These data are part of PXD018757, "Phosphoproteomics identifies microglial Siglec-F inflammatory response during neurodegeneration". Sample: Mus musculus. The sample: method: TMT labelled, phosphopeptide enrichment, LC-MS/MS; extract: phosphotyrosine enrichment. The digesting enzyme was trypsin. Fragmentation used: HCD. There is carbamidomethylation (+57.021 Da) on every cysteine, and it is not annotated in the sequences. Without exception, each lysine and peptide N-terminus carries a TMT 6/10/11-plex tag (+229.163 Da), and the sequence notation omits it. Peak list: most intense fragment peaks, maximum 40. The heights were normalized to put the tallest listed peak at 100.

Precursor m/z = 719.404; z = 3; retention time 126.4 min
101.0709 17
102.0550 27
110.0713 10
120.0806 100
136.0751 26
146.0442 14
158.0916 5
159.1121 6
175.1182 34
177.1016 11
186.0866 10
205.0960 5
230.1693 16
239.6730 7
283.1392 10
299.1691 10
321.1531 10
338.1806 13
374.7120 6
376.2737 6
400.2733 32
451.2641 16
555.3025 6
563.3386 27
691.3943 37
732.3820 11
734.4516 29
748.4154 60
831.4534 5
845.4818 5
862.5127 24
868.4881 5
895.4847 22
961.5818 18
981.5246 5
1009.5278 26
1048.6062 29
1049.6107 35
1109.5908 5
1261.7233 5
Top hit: GLYQGFNVSVQGIIIYR
Conf.: near certain
Modifications: only the fixed ones
Theoretical neutral mass: 2155.1993 Da
Share of listed intensity explained: 84%
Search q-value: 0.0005
Fragment assignments: 175.12 (y1), 338.18 (y2), 451.26 (y3), 734.45 (y6), 862.51 (y7), 961.58 (y8), 1048.61 (y9), 1261.72 (y11), 400.27 (b2), 563.34 (b3), 691.39 (b4), 748.42 (b5), 895.48 (b6), 1009.53 (b7), 158.09 (y1-NH3), 321.15 (y2-NH3), 845.48 (y7-NH3), 981.52 (a7), 177.10 (int. GF-CO), 186.09 (int. QG), 205.10 (int. GF), 299.17 (int. QGI), 101.07 (Imm-Q), 120.08 (Imm-F), 136.08 (Imm-Y), 230.17 (cleaved tag), 1049.61 (y9 iso1)